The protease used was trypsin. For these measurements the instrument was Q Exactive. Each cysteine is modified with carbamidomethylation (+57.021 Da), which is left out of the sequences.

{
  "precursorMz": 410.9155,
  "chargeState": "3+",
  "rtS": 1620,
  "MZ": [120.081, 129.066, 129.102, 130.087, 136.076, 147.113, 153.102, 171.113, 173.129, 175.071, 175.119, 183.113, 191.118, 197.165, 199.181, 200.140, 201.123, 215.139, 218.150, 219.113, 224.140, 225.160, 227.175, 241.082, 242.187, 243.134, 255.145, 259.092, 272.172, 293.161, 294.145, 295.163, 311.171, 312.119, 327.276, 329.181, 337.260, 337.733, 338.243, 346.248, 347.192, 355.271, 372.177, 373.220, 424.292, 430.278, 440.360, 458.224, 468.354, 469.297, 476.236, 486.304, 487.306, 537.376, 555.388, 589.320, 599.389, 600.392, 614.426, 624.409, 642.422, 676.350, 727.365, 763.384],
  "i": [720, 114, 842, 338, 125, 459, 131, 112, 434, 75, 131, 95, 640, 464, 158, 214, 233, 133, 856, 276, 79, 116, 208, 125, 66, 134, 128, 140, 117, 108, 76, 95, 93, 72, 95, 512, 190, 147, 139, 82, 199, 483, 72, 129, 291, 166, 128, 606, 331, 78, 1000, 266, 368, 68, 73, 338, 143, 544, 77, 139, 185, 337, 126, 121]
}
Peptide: KLLLSSLEEAK
Confidence: very high, 99%
Calculated monoisotopic mass: 1229.7231 Da
Error: +1.3 ppm
Bonds covered: 9 of 10
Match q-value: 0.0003
Order not fixed by the main ion series: K1-L2
Peak identities: y1 +K at 147.11, y2 +A at 218.15, y3 +E at 347.19, y4 +E at 476.24, y5 +L at 589.32, y5(2+) at 295.16, y6 +S at 676.35, y7 +S at 763.38, b2 +KL at 242.19, b3 +L at 355.27, b4 +L at 468.35, b5 +S at 555.39, b6 +S at 642.42, y1-H2O at 129.10, y1-NH3 at 130.09, y2-H2O at 200.14, y2-NH3 at 201.12, y3-H2O at 329.18, y4-H2O at 458.22, b2-NH3 at 225.16, b3-H2O at 337.26, b3-NH3 at 338.24, b5-H2O at 537.38, b6-H2O at 624.41, a3 at 327.28, a4 at 440.36, a6 at 614.43, int SS at 175.07, int LL-CO at 199.18, int LE-CO at 215.14, int LL at 227.18, int EE-H2O at 241.08, int LE at 243.13, int EE at 259.09, int LEE at 372.18